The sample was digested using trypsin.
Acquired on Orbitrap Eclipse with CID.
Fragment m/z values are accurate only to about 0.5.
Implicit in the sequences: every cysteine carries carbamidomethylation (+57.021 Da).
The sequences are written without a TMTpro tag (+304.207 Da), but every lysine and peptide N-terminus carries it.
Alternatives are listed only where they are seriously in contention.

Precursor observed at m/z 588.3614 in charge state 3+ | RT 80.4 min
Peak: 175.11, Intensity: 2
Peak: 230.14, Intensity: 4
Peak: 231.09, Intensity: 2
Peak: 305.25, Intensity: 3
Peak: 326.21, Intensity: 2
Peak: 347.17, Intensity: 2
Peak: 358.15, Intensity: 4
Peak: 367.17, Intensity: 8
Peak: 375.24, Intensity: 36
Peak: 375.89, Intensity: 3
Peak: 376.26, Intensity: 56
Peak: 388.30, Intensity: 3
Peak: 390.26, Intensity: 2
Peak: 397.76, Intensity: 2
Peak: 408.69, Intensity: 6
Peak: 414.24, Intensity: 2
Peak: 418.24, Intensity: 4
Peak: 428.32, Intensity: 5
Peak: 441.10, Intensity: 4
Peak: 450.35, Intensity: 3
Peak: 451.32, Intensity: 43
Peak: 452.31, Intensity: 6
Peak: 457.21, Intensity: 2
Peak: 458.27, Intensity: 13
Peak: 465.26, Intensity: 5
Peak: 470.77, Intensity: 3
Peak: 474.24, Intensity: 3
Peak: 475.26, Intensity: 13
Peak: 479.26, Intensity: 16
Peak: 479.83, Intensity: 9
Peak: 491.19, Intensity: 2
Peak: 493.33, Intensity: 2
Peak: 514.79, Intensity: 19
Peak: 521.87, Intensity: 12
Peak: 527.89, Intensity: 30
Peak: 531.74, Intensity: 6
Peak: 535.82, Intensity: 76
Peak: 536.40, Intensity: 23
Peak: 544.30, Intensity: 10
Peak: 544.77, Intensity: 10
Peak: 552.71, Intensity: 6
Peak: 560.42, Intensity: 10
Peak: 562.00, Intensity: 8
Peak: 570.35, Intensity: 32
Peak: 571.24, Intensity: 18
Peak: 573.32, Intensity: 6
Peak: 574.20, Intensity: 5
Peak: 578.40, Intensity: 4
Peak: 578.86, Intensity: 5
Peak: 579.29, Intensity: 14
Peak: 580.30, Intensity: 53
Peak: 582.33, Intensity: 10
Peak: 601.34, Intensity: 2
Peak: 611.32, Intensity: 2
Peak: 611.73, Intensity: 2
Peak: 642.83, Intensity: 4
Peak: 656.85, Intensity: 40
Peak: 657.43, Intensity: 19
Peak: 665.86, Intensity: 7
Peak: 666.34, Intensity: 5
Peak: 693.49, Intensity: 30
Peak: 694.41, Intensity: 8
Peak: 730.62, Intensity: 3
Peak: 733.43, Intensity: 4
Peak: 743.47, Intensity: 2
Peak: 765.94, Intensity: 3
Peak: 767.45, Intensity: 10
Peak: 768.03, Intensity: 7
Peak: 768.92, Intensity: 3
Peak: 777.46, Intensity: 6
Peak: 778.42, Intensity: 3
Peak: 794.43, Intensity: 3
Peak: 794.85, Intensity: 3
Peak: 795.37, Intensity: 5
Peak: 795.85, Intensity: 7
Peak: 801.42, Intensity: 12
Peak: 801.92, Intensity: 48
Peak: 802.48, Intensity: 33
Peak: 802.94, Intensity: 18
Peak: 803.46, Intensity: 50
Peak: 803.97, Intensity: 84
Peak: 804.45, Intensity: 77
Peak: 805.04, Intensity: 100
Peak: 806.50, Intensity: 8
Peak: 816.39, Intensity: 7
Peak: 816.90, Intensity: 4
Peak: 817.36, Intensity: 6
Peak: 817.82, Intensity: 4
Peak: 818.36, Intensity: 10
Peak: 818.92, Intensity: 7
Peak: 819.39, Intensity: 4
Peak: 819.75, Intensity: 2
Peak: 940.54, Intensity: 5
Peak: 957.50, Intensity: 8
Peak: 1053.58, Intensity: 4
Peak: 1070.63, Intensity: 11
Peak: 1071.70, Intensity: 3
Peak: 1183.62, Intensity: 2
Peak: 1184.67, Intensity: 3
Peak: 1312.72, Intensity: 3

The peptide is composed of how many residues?
The peptide has 9 residues.

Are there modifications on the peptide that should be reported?
No, none.

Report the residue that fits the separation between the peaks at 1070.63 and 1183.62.
Peak-to-peak difference 112.99; matches leucine or isoleucine (L/I), residue mass 113.08.

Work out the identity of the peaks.
397.76,b4(2+)
451.32,y1
452.31,y1 M+1
479.26,b5(2+)
535.82,b6(2+)
580.30,y2
582.33,prec-H2O(3+)
656.85,b8(2+)
693.49,y3
694.41,y3 M+1
794.43,b4
806.50,y4
957.50,b5
1070.63,b6
1071.70,b6 M+1
1183.62,b7
1312.72,b8

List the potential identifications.
RGLYYLLEK
P(correct): 99%

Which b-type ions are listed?
b4, b5, b6, b7 and b8.

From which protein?
Pup--protein ligase (pafA, A0ABY3WNA6), residues 365 to 373.